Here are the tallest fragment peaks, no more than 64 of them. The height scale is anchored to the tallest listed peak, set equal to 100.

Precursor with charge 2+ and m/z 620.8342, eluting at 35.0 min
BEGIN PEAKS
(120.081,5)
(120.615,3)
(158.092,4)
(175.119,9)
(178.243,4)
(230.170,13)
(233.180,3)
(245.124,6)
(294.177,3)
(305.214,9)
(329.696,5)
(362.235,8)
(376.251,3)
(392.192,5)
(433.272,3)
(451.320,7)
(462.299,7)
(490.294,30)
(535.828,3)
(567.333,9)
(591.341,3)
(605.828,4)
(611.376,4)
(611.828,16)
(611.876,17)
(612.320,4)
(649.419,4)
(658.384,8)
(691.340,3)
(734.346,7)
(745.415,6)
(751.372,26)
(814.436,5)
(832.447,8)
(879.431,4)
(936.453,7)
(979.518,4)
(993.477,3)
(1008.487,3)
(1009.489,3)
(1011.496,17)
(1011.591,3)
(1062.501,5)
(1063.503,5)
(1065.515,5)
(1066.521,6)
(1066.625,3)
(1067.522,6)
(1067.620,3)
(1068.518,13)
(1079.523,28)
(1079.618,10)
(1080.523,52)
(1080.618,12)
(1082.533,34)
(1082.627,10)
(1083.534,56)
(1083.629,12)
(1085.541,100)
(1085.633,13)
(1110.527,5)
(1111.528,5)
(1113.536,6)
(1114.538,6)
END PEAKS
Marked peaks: b2 at 490.29, y7 at 751.37, precursor-H2O^2+ at 611.83, y1 at 175.12, cleaved tag at 305.21, b6 at 832.45, b4 at 658.38, b1 at 362.24, a2 at 462.30, y7-NH3 at 734.35, b5 at 745.42, y2-NH3 at 245.12, b6-H2O at 814.44, y3-NH3 at 392.19, immonium F at 120.08, precursor-NH3^2+ at 612.32, b7 at 979.52, y1-NH3 at 158.09, y8 at 879.43
Likeliest peptide: (tmtpro)-GQPASSFSR - near certain
Calculated mass: 1239.6532 Da
Precursor mass error: +0.5 ppm
Intensity explained: 25%
Bond coverage: 7 of 8
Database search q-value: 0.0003
Measured neutral mass: 1239.654 Da
Order not fixed by the main ion series: P3-A4

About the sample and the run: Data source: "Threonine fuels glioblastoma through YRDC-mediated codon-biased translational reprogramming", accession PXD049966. Organism of origin: Homo sapiens. The study asks how threonine and the tRNA t6A-modifying enzyme YRDC support elevated translation in glioblastoma stem cells. Proteomes of patient-derived glioblastoma stem cells grown in control or threonine-altered medium were compared using multiplexed TMTpro labelling. Sample details: strain: GSC456; material: glioblastoma stem cells; health: glioblastoma; fraction: 04. The sample was digested using trypsin. Tandem mass spectra were obtained on Orbitrap Fusion Lumos by means of HCD fragmentation.